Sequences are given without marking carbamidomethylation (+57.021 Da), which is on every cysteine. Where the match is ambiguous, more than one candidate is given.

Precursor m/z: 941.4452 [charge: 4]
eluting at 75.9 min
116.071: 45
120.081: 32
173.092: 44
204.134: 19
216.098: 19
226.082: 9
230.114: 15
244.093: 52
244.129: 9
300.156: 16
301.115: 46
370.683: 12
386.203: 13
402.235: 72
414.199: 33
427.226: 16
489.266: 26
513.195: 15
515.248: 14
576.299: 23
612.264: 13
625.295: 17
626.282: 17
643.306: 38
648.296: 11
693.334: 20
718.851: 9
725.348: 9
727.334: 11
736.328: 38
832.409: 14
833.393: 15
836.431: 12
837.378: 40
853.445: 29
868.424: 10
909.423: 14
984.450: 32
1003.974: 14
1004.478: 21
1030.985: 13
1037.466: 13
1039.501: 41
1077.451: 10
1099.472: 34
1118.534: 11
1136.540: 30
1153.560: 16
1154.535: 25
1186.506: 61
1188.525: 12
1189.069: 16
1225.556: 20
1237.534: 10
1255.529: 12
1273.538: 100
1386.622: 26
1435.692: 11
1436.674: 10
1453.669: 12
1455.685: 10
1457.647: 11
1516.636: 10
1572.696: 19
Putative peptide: NEGITQPLPDSPKPMGTDQAIDALSSDFTCSSPTGK
P(correct): 99%
Could also be: n/a
Chemical formula: C158H252N42O60S2
Calculated monoisotopic mass: 3761.7400 Da
Precursor mass error: +3.1 ppm
Matched intensity: 69%
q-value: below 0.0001
Species: Mus musculus
Neutral mass: 3761.752 Da
Residues whose order the peaks leave open: N1-E2, P7-L8, P9-Q19, P33-T34, G35-K36
Peak annotations:
mz,ion
204.13,y2
402.24,y4
489.27,y5
576.30,y6
736.33,y7
837.38,y8
984.45,y9
1099.47,y10
1186.51,y11
1273.54,y12
1386.62,y13
1457.65,y14
1572.70,y15
1455.69,y28^2
244.09,b2
301.12,b3
414.20,b4
515.25,b5
643.31,b6
853.45,b8
1003.97,b19^2
1039.50,b20^2
1153.56,b22^2
1189.07,b23^2
1255.53,y12-H2O
226.08,b2-H2O
625.30,b6-H2O
626.28,b6-NH3
1030.99,b20-NH3^2
216.10,a2
386.20,a4
230.11,internal-TQ
300.16,internal-EGI
120.08,imm(F)
1004.48,b19^2 13C
Apparently also in the isolation window: CSTSLVGQGFVPDGDQVLCQGCSQAGP, charge 3, m/z 942.08; its peaks: y1 116.07, y2 173.09, y3 244.13, b10 1037.47, y10 1077.45, b11 1136.54

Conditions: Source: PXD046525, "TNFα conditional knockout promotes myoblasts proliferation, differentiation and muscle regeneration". Sample from Mus musculus. Recorded for this sample: material: primary myoblasts; genotype: floxed control (Tnf flox); time: 2 days differentiation; extract: cytoplasmic protein fraction. Protease used: trypsin. These are HCD spectra acquired on Orbitrap Exploris 480.